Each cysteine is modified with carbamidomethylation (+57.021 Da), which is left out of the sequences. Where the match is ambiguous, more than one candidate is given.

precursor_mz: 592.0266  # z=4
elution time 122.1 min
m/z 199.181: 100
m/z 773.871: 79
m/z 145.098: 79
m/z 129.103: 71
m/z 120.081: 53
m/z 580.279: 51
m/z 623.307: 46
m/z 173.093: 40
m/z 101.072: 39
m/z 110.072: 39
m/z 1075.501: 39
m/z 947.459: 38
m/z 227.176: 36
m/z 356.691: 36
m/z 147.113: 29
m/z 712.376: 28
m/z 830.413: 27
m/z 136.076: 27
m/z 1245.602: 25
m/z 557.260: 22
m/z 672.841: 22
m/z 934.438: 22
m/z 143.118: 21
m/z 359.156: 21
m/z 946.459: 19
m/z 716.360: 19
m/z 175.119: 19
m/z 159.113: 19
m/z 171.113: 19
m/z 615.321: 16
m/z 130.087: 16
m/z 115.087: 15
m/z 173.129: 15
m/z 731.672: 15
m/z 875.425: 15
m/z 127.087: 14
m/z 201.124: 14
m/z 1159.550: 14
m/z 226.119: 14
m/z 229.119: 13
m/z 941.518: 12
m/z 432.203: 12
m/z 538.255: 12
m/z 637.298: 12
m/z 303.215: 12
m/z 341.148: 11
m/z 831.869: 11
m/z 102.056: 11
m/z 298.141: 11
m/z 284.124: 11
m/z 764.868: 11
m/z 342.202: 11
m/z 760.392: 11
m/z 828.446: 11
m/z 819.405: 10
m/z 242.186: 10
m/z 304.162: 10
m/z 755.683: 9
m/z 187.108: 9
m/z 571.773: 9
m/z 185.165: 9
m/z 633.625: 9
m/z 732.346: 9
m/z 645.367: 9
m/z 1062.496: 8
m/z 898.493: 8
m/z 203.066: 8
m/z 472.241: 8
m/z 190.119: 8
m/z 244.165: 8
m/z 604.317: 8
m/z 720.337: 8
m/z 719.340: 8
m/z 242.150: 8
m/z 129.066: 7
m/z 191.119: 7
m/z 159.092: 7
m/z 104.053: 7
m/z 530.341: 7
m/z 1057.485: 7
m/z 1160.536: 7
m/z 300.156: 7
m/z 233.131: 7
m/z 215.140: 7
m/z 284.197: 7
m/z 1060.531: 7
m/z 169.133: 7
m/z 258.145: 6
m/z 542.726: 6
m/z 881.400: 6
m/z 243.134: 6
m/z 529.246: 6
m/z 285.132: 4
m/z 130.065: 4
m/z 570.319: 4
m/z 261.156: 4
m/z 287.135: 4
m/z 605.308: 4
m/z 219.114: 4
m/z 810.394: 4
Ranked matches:
1. TAFFHVCTQNPQDSQWDRK: very strong, 99%
Theoretical neutral mass: 2364.0706 Da
Matched intensity: 34%
Protein's organism: Homo sapiens
Residues whose order the peaks leave open: T1-A2, H5-V6, T8-Q9, S14-Q15, W16-D17
Explained peaks: 101.072 [immonium Q] | 110.072 [immonium H] | 120.081 [immonium F] | 129.103 [y1-H2O] | 130.087 [y1-NH3] | 145.098 [a2] | 147.113 [y1] | 159.092 [immonium W] | 173.093 [b2] | 303.215 [y2] | 341.148 [internal PQD] | 432.203 [b7^2] | 571.773 [y9-NH3^2] | 580.279 [y9^2] | 604.317 [y4] | 633.625 [y15^3] | 637.298 [y10^2] | 731.672 [y17^3] | 819.405 [y6] | 831.869 [y13^2] | 881.400 [b15^2] | 934.438 [y7] | 1062.496 [y8] | 1159.550 [y9]

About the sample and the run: Sample organism: Homo sapiens. Experimental condition: material: cell line; strain: IGROV1CP. Proteins were digested with trypsin. The fragmentation method was HCD.